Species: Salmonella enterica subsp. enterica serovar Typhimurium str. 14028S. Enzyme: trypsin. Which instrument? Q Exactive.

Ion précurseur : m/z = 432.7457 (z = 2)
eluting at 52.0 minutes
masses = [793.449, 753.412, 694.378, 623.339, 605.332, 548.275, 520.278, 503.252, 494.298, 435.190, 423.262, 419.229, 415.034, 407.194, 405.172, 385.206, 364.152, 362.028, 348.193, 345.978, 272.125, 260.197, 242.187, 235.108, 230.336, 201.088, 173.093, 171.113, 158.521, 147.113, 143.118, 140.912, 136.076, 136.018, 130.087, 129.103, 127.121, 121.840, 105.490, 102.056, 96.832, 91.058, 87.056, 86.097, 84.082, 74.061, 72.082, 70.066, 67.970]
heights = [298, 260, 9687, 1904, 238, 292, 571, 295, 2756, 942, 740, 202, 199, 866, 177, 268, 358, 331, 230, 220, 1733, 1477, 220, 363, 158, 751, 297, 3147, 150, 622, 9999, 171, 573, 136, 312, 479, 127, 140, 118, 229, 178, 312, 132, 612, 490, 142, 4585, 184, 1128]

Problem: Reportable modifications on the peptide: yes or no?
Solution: Modifications to report: none.

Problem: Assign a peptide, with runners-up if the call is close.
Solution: AVAEAYLK
Probability correct: 0.99

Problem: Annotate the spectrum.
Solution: 147.113 = y_1 | 260.197 = y_2 | 423.262 = y_3 | 494.298 = y_4 | 623.339 = y_5 | 694.378 = y_6 | 793.449 = y_7 | 171.113 = b_2 | 129.103 = y_1-H2O | 130.087 = y_1-NH3 | 242.187 = y_2-H2O | 605.332 = y_5-H2O | 143.118 = a_2 | 173.093 = internal AE-CO | 201.088 = internal AE | 235.108 = internal AY | 272.125 = internal AEA | 348.193 = internal AYL | 364.152 = internal EAY | 435.190 = internal AEAY | 72.082 = imm V | 84.082 = imm K-NH3 | 86.097 = imm L/I | 102.056 = imm E | 136.076 = imm Y

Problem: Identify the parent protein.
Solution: Sulfate-binding protein (sbp, P02906, Salmonella typhimurium), residues 256 to 263 (shared; other genes: 32).

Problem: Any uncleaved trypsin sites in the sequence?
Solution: It has none.

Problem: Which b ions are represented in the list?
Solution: b2.